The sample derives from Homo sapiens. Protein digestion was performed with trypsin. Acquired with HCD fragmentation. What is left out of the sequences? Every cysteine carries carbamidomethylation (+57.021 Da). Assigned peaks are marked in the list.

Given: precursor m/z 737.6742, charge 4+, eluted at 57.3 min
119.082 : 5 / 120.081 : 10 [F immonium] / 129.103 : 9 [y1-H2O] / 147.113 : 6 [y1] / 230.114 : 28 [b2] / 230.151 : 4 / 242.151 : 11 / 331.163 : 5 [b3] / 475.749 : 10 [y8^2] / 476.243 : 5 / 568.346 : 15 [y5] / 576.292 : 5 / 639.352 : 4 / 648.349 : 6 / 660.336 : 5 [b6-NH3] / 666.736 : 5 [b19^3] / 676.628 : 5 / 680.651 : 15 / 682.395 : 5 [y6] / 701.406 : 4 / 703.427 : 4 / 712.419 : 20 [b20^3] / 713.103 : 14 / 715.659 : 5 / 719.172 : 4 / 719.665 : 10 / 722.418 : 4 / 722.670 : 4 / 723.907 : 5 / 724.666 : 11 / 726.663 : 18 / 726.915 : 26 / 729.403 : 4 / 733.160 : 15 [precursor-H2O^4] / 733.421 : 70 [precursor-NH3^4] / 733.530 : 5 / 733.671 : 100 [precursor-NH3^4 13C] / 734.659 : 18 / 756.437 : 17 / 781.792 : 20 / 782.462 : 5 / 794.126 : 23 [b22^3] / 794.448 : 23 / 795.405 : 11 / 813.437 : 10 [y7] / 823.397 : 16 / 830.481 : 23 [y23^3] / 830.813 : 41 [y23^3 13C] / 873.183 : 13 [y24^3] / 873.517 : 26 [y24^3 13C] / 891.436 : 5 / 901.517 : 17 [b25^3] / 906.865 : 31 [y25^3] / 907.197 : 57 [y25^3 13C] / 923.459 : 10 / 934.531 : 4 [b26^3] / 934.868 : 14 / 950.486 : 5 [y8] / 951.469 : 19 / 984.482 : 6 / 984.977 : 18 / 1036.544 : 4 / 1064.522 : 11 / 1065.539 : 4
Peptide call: TQTKFAATVRLLVGGKLNVHMNPPQVK (confidence 0.90)